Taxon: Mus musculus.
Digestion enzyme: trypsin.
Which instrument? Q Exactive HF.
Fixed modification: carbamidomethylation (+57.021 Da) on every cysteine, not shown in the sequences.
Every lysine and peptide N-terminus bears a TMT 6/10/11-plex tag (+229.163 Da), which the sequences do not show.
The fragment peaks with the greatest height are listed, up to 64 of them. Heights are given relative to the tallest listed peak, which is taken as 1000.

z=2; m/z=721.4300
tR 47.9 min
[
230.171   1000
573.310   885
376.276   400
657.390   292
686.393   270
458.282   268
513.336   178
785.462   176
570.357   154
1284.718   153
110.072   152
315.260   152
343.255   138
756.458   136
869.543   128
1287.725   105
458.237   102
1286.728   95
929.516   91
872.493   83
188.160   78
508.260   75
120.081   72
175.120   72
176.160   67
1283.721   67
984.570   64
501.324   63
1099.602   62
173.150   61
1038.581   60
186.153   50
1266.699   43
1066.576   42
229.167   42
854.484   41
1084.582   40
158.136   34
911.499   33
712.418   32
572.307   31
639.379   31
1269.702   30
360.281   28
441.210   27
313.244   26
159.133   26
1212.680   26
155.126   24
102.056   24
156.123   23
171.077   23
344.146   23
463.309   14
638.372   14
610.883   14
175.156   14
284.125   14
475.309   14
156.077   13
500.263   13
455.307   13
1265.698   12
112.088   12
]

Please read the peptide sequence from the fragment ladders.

From precursor m/z 721.4300 and charge 2+, the neutral mass comes to 1440.845 Da.

For the y series, read from the C-terminus and start from water plus a proton (19.018):
y1 376.276: +357.258 = K(+229.16)
y2 513.336: +137.060 = H
y3 570.357: +57.021 = G
y4 657.390: +87.033 = S
y5 756.458: +99.068 = V
y6 869.543: +113.085 = L/I
y7 984.570: +115.027 = D
y8 1099.602: +115.032 = D
MH+ - last y ion: 342.25 = L/I with the terminal +229.16

b series, N-terminal end first, starting from the mass of a proton (1.007):
b1 343.255: +342.248 = L/I with the terminal +229.16
b2 458.282: +115.027 = D
b3 573.310: +115.028 = D
b4 686.393: +113.083 = L/I
b5 785.462: +99.069 = V
b6 872.493: +87.031 = S
b7 929.516: +57.023 = G
b8 1066.576: +137.060 = H
From the last b ion to the whole peptide (MH+ - H2O): 357.27 = K(+229.16)

The spectrum is assigned to IDDIVSGHK, calculated mass 1440.834 Da. Caveat: nothing in these steps tells L from I.

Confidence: very high, 99%
Annotation: 376.276 is y1, 513.336 is y2, 570.357 is y3, 657.390 is y4, 756.458 is y5, 869.543 is y6, 984.570 is y7, 1099.602 is y8, 343.255 is b1, 458.282 is b2, 573.310 is b3, 686.393 is b4, 785.462 is b5, 872.493 is b6, 929.516 is b7, 1066.576 is b8, 639.379 is y4-18, 854.484 is b6-18, 911.499 is b7-18, 315.260 is a1, 1038.581 is a8, 712.418 is prec-18^2, 344.146 is int(DDI), 110.072 is H immonium, 230.171 is cleaved tag